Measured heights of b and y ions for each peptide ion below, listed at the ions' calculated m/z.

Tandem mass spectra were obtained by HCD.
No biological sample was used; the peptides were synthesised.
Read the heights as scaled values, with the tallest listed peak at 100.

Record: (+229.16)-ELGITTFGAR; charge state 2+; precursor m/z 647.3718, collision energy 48
```
175.12;84 (y1)
246.16;8 (y2)
303.18;13 (y3)
359.21;87 (b1)
450.25;14 (y4)
472.30;29 (b2)
529.32;100 (b3)
551.29;8 (y5)
642.40;32 (b4)
652.34;7 (y6)
743.45;13 (b5)
765.43;2 (y7)
822.45;7 (y8)
844.50;4 (b6)
935.53;9 (y9)
```

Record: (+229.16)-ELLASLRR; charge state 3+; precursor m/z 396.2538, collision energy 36
```
166.11;1 (y2²⁺)
175.12;62 (y1)
222.66;5 (y3²⁺)
266.17;5 (y4²⁺)
301.69;7 (y5²⁺)
331.22;15 (y2)
358.23;9 (y6²⁺)
359.21;83 (b1)
414.77;18 (y7²⁺)
444.30;22 (y3)
472.30;100 (b2)
506.82;5 (b7²⁺)
531.34;9 (y4)
602.37;10 (y5)
656.42;12 (b4)
715.46;5 (y6)
743.45;5 (b5)
828.54;2 (y7)
856.53;1 (b6)
```

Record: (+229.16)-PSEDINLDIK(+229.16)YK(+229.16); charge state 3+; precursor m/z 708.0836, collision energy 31
```
376.28;10 (y1)
414.26;3 (b2)
448.80;6 (y3²⁺)
505.34;100 (y4²⁺)
539.34;11 (y2)
543.30;5 (b3)
562.86;6 (y5²⁺)
619.40;4 (y6²⁺)
658.32;20 (b4)
676.42;4 (y7²⁺)
732.96;22 (y8²⁺)
771.41;5 (b5)
790.48;6 (y9²⁺)
792.46;11 (b10²⁺)
855.00;3 (y10²⁺)
873.99;5 (b11²⁺)
885.45;6 (b6)
896.60;5 (y3)
898.51;3 (y11²⁺)
998.54;3 (b7)
1009.68;4 (y4)
1113.56;34 (b8)
1124.71;4 (y5)
1226.65;2 (b9)
1237.79;1 (y6)
1351.83;1 (y7)
```

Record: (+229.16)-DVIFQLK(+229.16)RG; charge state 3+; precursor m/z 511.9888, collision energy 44
```
232.14;8 (y2)
345.20;90 (b1)
444.27;100 (b2)
489.31;10 (y6²⁺)
545.85;11 (y7²⁺)
557.35;88 (b3)
595.38;33 (y8²⁺)
651.91;12 (b7²⁺)
702.48;7 (y4)
704.42;32 (b4)
830.54;6 (y5)
832.48;17 (b5)
945.56;6 (b6)
977.61;15 (y6)
```

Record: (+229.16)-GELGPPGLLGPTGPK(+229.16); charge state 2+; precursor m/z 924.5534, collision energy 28
```
287.19;8 (b1)
376.28;15 (y1)
416.23;52 (b2)
473.33;43 (y2)
529.32;74 (b3)
530.35;50 (y3)
586.34;95 (b4)
631.89;67 (y11²⁺)
660.40;9 (y12²⁺)
683.39;17 (b5)
728.45;40 (y5)
785.47;100 (y6)
837.47;16 (b7)
898.56;49 (y7)
950.55;52 (b8)
1011.64;8 (y8)
1063.63;64 (b9)
1068.66;7 (y9)
1120.66;33 (b10)
1165.71;27 (y10)
1262.77;48 (y11)
1318.76;12 (b12)
1319.79;59 (y12)
1375.78;19 (b13)
1432.87;14 (y13)
```

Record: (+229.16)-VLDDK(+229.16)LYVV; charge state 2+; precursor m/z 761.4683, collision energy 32
```
217.15;2 (y2)
329.24;29 (b1)
442.32;10 (b2)
515.32;13 (b5²⁺)
557.35;29 (b3)
571.86;40 (b6²⁺)
653.39;100 (b7²⁺)
672.38;28 (b4)
702.93;83 (b8²⁺)
850.56;15 (y5)
965.59;10 (y6)
1080.61;4 (y7)
1142.72;1 (b6)
1193.70;9 (y8)
```

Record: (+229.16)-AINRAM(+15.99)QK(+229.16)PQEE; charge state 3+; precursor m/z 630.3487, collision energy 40
```
148.06;12 (y1)
301.21;50 (b1)
342.72;38 (b4²⁺)
414.29;50 (b2)
502.21;100 (y4)
528.33;25 (b3)
859.47;25 (y5)
```

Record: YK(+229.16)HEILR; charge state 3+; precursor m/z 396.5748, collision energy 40
```
175.12;100 (y1)
288.20;20 (y2)
329.70;7 (b3²⁺)
334.20;16 (y5²⁺)
401.29;39 (y3)
521.33;29 (b2)
530.33;61 (y4)
667.39;14 (y5)
```

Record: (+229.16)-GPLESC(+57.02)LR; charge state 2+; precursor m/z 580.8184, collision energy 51
```
175.12;100 (y1)
287.19;79 (b1)
288.20;23 (y2)
384.24;20 (b2)
448.23;8 (y3)
497.33;73 (b3)
535.27;29 (y4)
626.37;66 (b4)
664.31;7 (y5)
713.40;16 (b5)
777.39;5 (y6)
873.43;1 (b6)
874.45;6 (y7)
```

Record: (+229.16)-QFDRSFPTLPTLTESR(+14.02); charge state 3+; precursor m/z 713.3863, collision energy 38
```
120.08;31 (imm(F))
189.13;42 (y1)
276.17;94 (y2)
358.23;19 (b1)
388.72;29 (b4²⁺)
405.21;7 (y3)
409.22;24 (y7²⁺)
432.23;16 (b5²⁺)
465.77;1 (y8²⁺)
505.30;5 (b2)
505.77;10 (b6²⁺)
506.26;21 (y4)
554.29;8 (b7²⁺)
564.82;3 (y10²⁺)
604.82;45 (b8²⁺)
619.34;18 (y5)
620.32;27 (b3)
638.35;5 (y11²⁺)
661.36;48 (b9²⁺)
709.89;8 (b10²⁺)
720.39;23 (y6)
759.92;24 (y13²⁺)
760.41;42 (b11²⁺)
816.95;11 (b12²⁺)
817.44;100 (y7)
867.47;10 (b13²⁺)
890.97;8 (y15²⁺)
930.53;10 (y8)
932.00;14 (b14²⁺)
975.51;7 (b15²⁺)
1010.53;4 (b6)
1031.57;6 (y9)
1128.63;17 (y10)
1208.63;5 (b8)
1275.69;5 (y11)
1321.71;7 (b9)
1362.73;4 (y12)
```